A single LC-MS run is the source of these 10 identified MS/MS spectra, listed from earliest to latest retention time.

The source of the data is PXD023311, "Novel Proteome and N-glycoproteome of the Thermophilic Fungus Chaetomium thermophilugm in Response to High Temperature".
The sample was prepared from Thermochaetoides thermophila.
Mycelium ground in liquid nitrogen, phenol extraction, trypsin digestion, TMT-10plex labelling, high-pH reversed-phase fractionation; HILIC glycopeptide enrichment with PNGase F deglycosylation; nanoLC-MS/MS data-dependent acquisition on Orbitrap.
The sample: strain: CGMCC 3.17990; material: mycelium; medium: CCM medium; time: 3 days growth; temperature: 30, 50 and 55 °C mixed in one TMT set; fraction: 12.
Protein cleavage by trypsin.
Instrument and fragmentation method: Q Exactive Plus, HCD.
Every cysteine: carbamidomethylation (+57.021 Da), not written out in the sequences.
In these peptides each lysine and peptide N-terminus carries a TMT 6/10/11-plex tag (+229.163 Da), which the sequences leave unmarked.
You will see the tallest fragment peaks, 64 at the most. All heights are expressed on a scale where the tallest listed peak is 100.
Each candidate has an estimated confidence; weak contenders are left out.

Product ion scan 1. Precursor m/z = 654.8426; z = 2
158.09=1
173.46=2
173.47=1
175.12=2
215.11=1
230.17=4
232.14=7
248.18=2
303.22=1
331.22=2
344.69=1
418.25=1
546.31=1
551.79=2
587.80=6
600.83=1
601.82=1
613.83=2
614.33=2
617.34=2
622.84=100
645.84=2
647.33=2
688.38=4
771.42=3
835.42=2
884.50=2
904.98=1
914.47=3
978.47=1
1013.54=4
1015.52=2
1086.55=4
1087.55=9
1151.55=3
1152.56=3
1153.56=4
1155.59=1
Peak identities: 622.84 = precursor-CH4SO^2; 232.14 = y2; 688.38 = b5; 230.17 = whole tag; 1013.54 = b8-CH4SO; 771.42 = b6-CH4SO; 914.47 = y9-CH4SO; 617.34 = b4; 175.12 = y1; 835.42 = b6; 331.22 = b1; 884.50 = b7-CH4SO; 645.84 = precursor-H2O^2; 546.31 = b3; 215.11 = y2-NH3; 303.22 = a1; 418.25 = b2; 158.09 = y1-NH3; 978.47 = y9
Best candidate: TSQAAM[Oxidation]LEGR
P(correct): 0.90
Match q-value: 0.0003 | Precursor neutral mass: 1307.671 Da

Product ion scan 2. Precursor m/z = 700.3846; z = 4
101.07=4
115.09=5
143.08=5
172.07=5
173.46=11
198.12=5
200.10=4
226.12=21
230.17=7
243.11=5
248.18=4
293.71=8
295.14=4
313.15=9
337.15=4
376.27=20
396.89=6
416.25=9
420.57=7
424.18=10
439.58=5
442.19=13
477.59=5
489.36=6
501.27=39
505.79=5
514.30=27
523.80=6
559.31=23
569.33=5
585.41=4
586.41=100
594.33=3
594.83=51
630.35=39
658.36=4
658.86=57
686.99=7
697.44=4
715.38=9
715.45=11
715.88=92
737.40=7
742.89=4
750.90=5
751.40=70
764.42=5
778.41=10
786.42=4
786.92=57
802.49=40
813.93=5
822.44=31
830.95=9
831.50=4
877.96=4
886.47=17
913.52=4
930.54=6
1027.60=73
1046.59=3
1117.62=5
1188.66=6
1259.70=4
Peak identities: 586.41 = y3; 715.88 = b11^2; 1027.60 = y7; 751.40 = b12^2; 786.92 = b13^2; 658.86 = b10^2; 594.83 = b8^2; 802.49 = y5; 630.35 = b9^2; 822.44 = b14^2; 514.30 = y7^2; 559.31 = b7^2; 226.12 = internal QP; 376.27 = y1; 886.47 = b15^2; 442.19 = internal PQSE; 715.45 = y4; 778.41 = b13-NH3^2; 313.15 = internal PQS; 416.25 = b3^2; 293.71 = y3^2; 230.17 = whole tag; 1188.66 = b8; 489.36 = y2; 930.54 = y6; 523.80 = b6^2; 1117.62 = b7; 243.11 = internal AGN; 115.09 = internal AA-CO; 505.79 = y7-NH3^2; 813.93 = b14-NH3^2; 143.08 = internal AA; 569.33 = y8-H2O^2; 172.07 = internal GN; 198.12 = internal QP-CO; 877.96 = b15-NH3^2; 200.10 = internal AQ; 831.50 = b3; 913.52 = y6-NH3; 1259.70 = b9; 101.07 = imm Q; 697.44 = y4-H2O; 295.14 = internal PQS-H2O; 742.89 = b12-NH3^2; 1046.59 = b6
Best candidate: KEDSGAAAAGNAAAQPQSEPLK
P(correct): 0.99
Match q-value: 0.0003 | Precursor neutral mass: 2797.509 Da

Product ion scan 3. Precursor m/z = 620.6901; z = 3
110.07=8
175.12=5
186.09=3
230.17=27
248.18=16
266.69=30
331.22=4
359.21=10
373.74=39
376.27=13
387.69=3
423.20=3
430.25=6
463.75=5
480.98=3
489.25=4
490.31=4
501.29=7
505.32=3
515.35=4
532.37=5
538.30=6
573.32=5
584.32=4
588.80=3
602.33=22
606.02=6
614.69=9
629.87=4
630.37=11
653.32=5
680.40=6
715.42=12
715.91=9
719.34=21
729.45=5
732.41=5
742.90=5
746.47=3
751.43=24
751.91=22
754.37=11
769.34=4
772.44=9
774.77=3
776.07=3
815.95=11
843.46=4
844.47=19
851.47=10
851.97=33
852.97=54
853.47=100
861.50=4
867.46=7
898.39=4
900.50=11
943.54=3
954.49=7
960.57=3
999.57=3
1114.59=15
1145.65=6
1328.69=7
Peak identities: 373.74 = y4^2; 266.69 = y2^2; 230.17 = whole tag; 751.43 = y12^2; 602.33 = b4; 844.47 = y5-NH3; 1114.59 = b9; 376.27 = y1; 715.42 = b5; 630.37 = y3-NH3; 900.50 = b7; 359.21 = b1; 715.91 = y11^2; 772.44 = b6; 614.69 = precursor-H2O^3; 1328.69 = b11; 501.29 = b3; 680.40 = y10^2; 1145.65 = y8; 430.25 = b2; 573.32 = y8^2; 742.90 = b12^2; 729.45 = y4-NH3; 532.37 = y2; 629.87 = y9^2; 515.35 = y2-NH3; 861.50 = y5; 584.32 = b4-H2O; 331.22 = a1; 746.47 = y4; 999.57 = b8; 960.57 = y6; 186.09 = internal GQ; 943.54 = y6-NH3
Best candidate: EAATIGQVDVDRK
P(correct): 0.99
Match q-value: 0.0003 | Precursor neutral mass: 1859.048 Da

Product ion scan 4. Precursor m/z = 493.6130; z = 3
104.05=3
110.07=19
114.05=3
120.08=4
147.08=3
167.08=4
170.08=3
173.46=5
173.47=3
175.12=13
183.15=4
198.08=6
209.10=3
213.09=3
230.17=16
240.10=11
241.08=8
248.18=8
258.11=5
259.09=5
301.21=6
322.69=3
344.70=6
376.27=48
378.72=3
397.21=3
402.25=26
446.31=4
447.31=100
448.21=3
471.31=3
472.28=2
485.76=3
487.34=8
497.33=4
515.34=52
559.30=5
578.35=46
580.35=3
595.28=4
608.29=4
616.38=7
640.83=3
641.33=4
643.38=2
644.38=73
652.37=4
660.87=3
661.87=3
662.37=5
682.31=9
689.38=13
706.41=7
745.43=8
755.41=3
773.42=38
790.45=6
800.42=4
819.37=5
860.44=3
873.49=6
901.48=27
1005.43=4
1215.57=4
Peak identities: 447.31 = y2; 644.38 = b4; 515.34 = b3; 376.27 = y1; 578.35 = y3; 773.42 = b5; 901.48 = b6; 402.25 = b2; 230.17 = whole tag; 689.38 = y4-NH3; 240.10 = internal EQ-H2O; 487.34 = a3; 745.43 = a5; 241.08 = internal EE-H2O; 616.38 = a4; 706.41 = y4; 873.49 = a6; 301.21 = b1; 259.09 = internal EE; 258.11 = internal EQ; 497.33 = b3-H2O; 104.05 = imm M; 755.41 = b5-H2O
Best candidate: ATIEEQMAK
P(correct): 0.99
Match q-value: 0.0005 | Precursor neutral mass: 1477.817 Da

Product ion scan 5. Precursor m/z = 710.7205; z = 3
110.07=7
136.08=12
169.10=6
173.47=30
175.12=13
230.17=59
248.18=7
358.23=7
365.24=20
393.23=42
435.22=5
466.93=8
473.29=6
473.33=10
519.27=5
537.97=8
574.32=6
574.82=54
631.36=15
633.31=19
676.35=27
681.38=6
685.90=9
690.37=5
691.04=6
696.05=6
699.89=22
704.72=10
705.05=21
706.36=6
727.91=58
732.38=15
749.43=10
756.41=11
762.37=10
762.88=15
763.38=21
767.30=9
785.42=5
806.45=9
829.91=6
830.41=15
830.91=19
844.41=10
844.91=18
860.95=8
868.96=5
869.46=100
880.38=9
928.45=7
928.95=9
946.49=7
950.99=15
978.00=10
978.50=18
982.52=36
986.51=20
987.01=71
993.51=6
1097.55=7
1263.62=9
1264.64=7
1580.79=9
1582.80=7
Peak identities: 869.46 = y13^2; 230.17 = whole tag; 727.91 = y10^2; 574.82 = b6^2; 393.23 = b1; 982.52 = y8; 676.35 = b4; 699.89 = b8^2; 705.05 = precursor-NH3^3; 365.24 = a1; 633.31 = y5; 631.36 = b7^2; 732.38 = y6; 175.12 = y1; 136.08 = imm Y; 756.41 = internal PADKD; 704.72 = precursor-H2O^3; 806.45 = b10^2; 860.95 = y13-NH3^2; 1097.55 = y9; 110.07 = imm H; 473.29 = internal DK; 169.10 = internal PA; 435.22 = y7^2; 519.27 = y4; 785.42 = y11^2
Best candidate: YPADKDIHVNWTGR
P(correct): 0.99
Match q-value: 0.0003 | Precursor neutral mass: 2129.140 Da

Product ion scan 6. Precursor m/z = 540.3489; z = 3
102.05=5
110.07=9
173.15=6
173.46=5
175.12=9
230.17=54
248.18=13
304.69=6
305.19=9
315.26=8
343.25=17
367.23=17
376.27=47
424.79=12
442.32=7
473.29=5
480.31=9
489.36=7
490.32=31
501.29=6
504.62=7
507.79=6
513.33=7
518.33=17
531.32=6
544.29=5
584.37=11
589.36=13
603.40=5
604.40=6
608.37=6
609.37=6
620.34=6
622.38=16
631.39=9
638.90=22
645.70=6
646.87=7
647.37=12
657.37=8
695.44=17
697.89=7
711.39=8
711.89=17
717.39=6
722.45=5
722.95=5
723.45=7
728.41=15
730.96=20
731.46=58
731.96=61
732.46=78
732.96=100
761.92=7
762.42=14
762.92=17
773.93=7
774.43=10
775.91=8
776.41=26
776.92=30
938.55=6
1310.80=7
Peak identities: 230.17 = whole tag; 376.27 = y1; 638.90 = y7^2; 343.25 = b1; 622.38 = b7^2; 589.36 = y6^2; 315.26 = a1; 442.32 = b2; 620.34 = y3; 473.29 = y2-H2O; 102.05 = imm E
Best candidate: IVSLKEDK
P(correct): 0.90
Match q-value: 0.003 | Precursor neutral mass: 1618.025 Da

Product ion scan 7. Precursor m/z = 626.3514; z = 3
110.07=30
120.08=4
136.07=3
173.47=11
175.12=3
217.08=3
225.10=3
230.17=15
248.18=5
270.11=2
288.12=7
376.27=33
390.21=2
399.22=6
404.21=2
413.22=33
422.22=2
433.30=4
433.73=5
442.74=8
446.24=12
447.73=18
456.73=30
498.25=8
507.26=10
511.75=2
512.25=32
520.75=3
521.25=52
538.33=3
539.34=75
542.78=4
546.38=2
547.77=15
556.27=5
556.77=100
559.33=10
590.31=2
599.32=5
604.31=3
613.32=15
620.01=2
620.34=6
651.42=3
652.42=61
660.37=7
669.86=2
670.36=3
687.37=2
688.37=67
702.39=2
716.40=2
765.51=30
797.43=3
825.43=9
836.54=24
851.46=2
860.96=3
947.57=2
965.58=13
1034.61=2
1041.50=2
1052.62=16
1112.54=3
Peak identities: 556.77 = b8^2; 539.34 = y2; 688.37 = b4; 652.42 = y3; 521.25 = b7^2; 376.27 = y1; 413.22 = b5^2; 512.25 = b7-H2O^2; 765.51 = y4; 456.73 = b6^2; 110.07 = imm H; 836.54 = y5; 447.73 = b6-H2O^2; 1052.62 = y7; 613.32 = b9^2; 547.77 = b8-H2O^2; 230.17 = whole tag; 965.58 = y6; 446.24 = b2; 559.33 = b3; 825.43 = b5; 660.37 = a4; 288.12 = internal SEA; 620.34 = precursor-H2O^3; 217.08 = internal SE; 797.43 = a5; 225.10 = internal HS; 1112.54 = b8; 670.36 = b4-H2O; 136.07 = imm Y; 604.31 = b9-H2O^2; 669.86 = b10^2; 947.57 = y6-H2O; 1041.50 = b7; 404.21 = b5-H2O^2; 716.40 = y10^2; 1034.61 = y7-H2O; 270.11 = internal SEA-H2O
Best candidate: TDLEHSEALLYK
P(correct): 0.99
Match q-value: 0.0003 | Precursor neutral mass: 1876.032 Da

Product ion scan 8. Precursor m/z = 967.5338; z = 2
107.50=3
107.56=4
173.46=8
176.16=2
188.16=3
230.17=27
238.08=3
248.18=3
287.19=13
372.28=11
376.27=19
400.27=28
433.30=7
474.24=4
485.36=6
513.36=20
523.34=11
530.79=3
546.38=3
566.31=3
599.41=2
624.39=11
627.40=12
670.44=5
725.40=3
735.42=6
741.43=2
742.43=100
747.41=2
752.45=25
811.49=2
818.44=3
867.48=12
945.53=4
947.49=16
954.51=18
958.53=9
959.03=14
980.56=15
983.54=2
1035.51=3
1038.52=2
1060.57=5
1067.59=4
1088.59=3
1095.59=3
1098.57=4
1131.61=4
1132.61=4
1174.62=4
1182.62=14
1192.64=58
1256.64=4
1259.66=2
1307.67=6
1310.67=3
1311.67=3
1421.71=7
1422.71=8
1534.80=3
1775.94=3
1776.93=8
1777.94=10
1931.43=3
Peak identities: 742.43 = b5; 1192.64 = y8; 400.27 = b2; 230.17 = whole tag; 752.45 = y4; 513.36 = b3; 376.27 = y1; 954.51 = b7; 980.56 = y6; 959.03 = precursor-NH3^2; 1182.62 = b9; 287.19 = b1; 867.48 = y5; 627.40 = b4; 523.34 = y2; 624.39 = y3; 372.28 = a2; 958.53 = precursor-H2O^2; 1422.71 = y10 isotope; 1421.71 = y10; 1307.67 = y9; 735.42 = y4-NH3; 485.36 = a3; 1067.59 = b8; 1174.62 = y8-H2O; 1311.67 = b10 isotope; 1534.80 = y11; 725.40 = b5-NH3; 1310.67 = b10; 1095.59 = y7; 599.41 = a4
Best candidate: GLINDPDIDQTFK
P(correct): 0.99
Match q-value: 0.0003 | Precursor neutral mass: 1933.053 Da

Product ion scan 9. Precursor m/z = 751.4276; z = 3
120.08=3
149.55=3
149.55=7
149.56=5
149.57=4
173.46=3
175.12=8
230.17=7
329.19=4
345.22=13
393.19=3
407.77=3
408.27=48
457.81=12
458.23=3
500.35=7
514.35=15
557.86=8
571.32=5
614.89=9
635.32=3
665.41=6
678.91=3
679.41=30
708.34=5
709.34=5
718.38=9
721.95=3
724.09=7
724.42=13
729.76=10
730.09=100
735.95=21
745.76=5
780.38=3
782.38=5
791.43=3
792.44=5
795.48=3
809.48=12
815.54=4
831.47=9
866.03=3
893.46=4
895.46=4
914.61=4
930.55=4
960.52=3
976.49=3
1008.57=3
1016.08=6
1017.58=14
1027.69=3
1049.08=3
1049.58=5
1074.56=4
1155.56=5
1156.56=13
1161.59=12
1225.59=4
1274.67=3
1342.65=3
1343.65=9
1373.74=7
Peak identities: 730.09 = precursor-CH4SO^3; 408.27 = b3^2; 679.41 = b8^2; 735.95 = b9^2; 514.35 = b5^2; 457.81 = b4^2; 809.48 = b10^2; 1161.59 = y10-CH4SO; 614.89 = b7^2; 718.38 = y6-CH4SO; 831.47 = y7-CH4SO; 175.12 = y1; 557.86 = b6^2; 1373.74 = y12-CH4SO; 230.17 = whole tag; 745.76 = precursor-NH3^3; 782.38 = y6; 571.32 = y5-CH4SO; 1074.56 = y9-CH4SO; 930.55 = b12^2; 815.54 = b3; 914.61 = b4; 329.19 = y3-CH4SO; 1225.59 = y10; 895.46 = y7; 960.52 = y8-CH4SO; 1274.67 = y11-CH4SO; 866.03 = b11^2; 635.32 = y5; 120.08 = imm F; 1027.69 = b5; 458.23 = y4-CH4SO; 393.19 = y3
Best candidate: KLDVISNELFIEAM[Oxidation]R
P(correct): 0.99
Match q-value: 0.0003 | Precursor neutral mass: 2251.261 Da

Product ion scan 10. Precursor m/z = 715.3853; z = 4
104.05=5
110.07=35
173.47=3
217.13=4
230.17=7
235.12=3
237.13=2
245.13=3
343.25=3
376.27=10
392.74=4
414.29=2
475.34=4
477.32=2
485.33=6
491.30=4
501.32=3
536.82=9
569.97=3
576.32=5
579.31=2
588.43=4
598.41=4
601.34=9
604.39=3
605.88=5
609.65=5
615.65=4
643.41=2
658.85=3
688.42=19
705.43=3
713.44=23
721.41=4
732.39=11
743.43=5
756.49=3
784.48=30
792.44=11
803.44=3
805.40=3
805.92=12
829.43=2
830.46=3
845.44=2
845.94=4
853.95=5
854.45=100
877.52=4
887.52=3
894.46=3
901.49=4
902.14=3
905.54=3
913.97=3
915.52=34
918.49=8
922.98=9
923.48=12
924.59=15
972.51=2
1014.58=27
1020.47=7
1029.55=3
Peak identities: 854.45 = y12^2; 110.07 = imm H; 915.52 = b7; 784.48 = b6; 1014.58 = b8; 713.44 = b5; 688.42 = y4; 805.92 = y11^2; 923.48 = y13^2 isotope; 732.39 = y10^2; 376.27 = y1; 536.82 = y7^2; 922.98 = y13^2; 601.34 = y8^2; 230.17 = whole tag; 485.33 = b3; 576.32 = b9^2; 104.05 = imm M; 598.41 = b4; 845.94 = y12-NH3^2; 217.13 = internal PF-CO; 615.65 = y13^3; 569.97 = y12^3; 658.85 = y9^2; 235.12 = internal HP; 913.97 = y13-H2O^2; 887.52 = a7; 803.44 = y5; 245.13 = internal PF; 343.25 = b1; 829.43 = b13^2; 972.51 = y14^2; 414.29 = b2; 237.13 = internal VH; 477.32 = y2; 845.44 = y12-H2O^2
Best candidate: LAAIDAMVHPFFDELRDPNTK
P(correct): 0.99
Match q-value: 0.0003 | Precursor neutral mass: 2857.512 Da